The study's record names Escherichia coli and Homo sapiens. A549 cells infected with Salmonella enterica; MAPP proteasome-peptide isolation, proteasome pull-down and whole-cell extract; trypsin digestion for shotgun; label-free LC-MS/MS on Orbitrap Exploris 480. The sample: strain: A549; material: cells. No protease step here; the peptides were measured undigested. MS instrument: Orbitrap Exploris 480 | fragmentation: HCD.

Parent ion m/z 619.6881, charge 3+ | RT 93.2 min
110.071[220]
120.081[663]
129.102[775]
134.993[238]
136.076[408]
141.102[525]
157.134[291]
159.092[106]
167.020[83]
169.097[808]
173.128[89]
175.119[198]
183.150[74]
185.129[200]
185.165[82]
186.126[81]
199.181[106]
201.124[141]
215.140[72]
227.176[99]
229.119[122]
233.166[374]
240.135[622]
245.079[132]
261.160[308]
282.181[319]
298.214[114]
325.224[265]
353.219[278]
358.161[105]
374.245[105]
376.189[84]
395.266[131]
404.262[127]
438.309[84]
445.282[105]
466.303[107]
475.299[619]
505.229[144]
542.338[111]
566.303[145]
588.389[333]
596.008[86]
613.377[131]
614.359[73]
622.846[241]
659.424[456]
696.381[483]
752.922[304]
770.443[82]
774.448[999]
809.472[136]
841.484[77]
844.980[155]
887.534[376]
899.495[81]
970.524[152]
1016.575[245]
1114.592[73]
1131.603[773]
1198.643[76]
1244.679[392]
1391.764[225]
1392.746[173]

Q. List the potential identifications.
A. APAIIFIDEIDAIATKR
Certainty: 0.99
Other contenders: -

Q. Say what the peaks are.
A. imm(F) = 120.08 | a2 = 141.10 | int(AI-CO) = 157.13 | b2 = 169.10 | y1 = 175.12 | int(AI) = 185.13 | int(II-CO) = 199.18 | int(ID-CO) = 201.12 | int(II) = 227.18 | int(ID) = 229.12 | int(IF-CO) = 233.17 | b3 = 240.14 | int(DE) = 245.08 | int(IF) = 261.16 | int(PAI) = 282.18 | int(AII) = 298.21 | a4 = 325.22 | b4 = 353.22 | int(IDE) = 358.16 | int(IIF) = 374.25 | int(FID) = 376.19 | int(PAII) = 395.27 | y3 = 404.26 | a5 = 438.31 | int(AIIF) = 445.28 | b5 = 466.30 | y4 = 475.30 | int(FIDE) = 505.23 | int(PAIIF) = 542.34 | y10²⁺ = 566.30 | y5 = 588.39 | y16³⁺ = 596.01 | b6 = 613.38 | y11²⁺ = 622.85 | y6 = 659.42 | y12²⁺ = 696.38 | y13²⁺ = 752.92 | y7 = 774.45 | y14²⁺ = 809.47 | b8 = 841.48 | y15²⁺ = 844.98 | y8 = 887.53 | b9 = 970.52 | y9 = 1016.58 | y10 = 1131.60 | b11 = 1198.64 | y11 = 1244.68 | y12 = 1391.76